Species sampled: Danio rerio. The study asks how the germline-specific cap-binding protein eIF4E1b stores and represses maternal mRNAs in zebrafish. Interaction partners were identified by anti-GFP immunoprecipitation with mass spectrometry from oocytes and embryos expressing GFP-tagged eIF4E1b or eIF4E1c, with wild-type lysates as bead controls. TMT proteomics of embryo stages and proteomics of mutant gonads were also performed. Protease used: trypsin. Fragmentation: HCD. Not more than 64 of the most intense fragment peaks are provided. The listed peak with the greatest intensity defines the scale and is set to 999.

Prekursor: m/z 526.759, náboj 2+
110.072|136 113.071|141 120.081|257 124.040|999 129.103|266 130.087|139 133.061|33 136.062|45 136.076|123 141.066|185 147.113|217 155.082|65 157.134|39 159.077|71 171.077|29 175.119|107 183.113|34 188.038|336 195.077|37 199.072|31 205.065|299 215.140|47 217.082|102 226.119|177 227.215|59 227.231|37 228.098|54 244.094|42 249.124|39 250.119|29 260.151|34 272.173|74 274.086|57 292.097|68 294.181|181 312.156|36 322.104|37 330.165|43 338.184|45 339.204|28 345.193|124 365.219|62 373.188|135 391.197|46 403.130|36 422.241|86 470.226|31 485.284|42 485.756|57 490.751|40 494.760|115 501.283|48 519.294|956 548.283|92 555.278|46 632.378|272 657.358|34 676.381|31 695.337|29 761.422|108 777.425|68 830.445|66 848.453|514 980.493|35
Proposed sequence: GM[+15.9949]SELPGAFK
Confidence: 99%
Calculated monoisotopic mass: 1051.5008 Da
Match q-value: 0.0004
From protein: Myosin-9 isoform X1 (myh9b, A0AC58J082)
Residues: 631-640
Termini: one end was not made by the enzyme
Order not shown by the fragments: G1-M2
Explained peaks: 147.113 y1; 294.181 y2; 365.219 y3; 422.241 y4; 519.294 y5; 260.151 y5++; 632.378 y6; 761.422 y7; 848.453 y8; 205.065 b2; 292.097 b3; 129.103 y1-H2O; 130.087 y1-NH3; 830.445 y8-H2O; 141.066 b2-CH4SO; 228.098 b3-CH4SO; 274.086 b3-H2O; 403.130 b4-H2O; 470.226 b5-CH4SO; 695.337 b8-CH4SO; 494.760 precursor-CH4SO++; 155.082 int. PG; 199.072 int. SE-H2O; 217.082 int. SE; 226.119 int. PGA; 312.156 int. SEL-H2O; 330.165 int. SEL; 339.204 int. LPGA; 373.188 int. PGAF; 120.081 immonium F